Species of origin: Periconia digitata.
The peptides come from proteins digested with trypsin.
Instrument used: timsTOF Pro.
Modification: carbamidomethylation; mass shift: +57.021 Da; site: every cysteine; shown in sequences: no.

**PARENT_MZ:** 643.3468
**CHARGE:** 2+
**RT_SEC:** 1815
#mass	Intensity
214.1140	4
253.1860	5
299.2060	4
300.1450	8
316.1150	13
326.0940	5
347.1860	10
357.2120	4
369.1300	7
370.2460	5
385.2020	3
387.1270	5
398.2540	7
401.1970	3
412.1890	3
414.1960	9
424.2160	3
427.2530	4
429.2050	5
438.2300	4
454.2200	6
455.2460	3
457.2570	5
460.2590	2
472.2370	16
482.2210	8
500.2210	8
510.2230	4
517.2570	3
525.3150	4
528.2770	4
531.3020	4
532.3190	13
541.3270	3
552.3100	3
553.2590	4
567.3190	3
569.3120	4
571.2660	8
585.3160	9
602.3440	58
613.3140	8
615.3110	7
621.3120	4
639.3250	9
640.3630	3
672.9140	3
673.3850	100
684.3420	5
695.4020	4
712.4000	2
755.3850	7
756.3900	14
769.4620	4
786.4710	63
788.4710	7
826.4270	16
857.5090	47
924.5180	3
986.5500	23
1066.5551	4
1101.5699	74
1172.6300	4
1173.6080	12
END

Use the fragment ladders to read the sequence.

The precursor ion at m/z 643.3468 carries charge 2+, so its neutral mass is 1284.679 Da.

y ladder (C-terminus first), start = water + proton (19.018):
y(n) 347.1860: +328.1682 = a stretch that the mass alone does not identify
y(n) 602.3440: +255.1580 = tentatively R + V, order unknown
y(n) 673.3850: +71.0410 = A
y(n) 786.4710: +113.0860 = L/I
y(n) 857.5090: +71.0380 = A
y(n) 986.5500: +129.0410 = E
y(n) 1101.5699: +115.0199 = D
How far from the last y ion to MH+? 184.12 = tentatively A + L/I, order unknown

Here is the b series, read from the N-terminus and starting from a proton (1.007):
b(n) 429.2050: +428.1977 = a stretch that the mass alone does not identify
b(n) 613.3140: +184.1090 = tentatively A + L/I, order unknown
b(n) 755.3850: +142.0710 = perhaps A + A
b(n) 826.4270: +71.0420 = A

From b 755.3850, y 602.3440 and the neutral mass: 71.04 = A
From b 826.4270, y 347.1860 and the neutral mass: 113.08 = L/I

So far the sequence reads [184.12]DEALAAAL[328.1682], with masses in place of the unread parts. Leu and Ile weigh the same, so both are written L.

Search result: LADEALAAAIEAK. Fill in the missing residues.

LA accounts for the 184.12 gap (calc. 184.121).
EAK accounts for the 328.1682 gap (calc. 328.175).
The peptide's calculated mass is 1284.693 Da.

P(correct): 99%
Labelled peaks: y7 = 673.39 | y11 = 1101.57 | y8 = 786.47 | y6 = 602.34 | y9 = 857.51 | y10 = 986.55 | b9 = 826.43 | internal ADE = 316.12 | y3 = 347.19 | y6-17 = 585.32 | b5-18 = 482.22 | b6 = 613.31 | b8 = 755.39 | b4 = 429.21 | y12 = 1172.63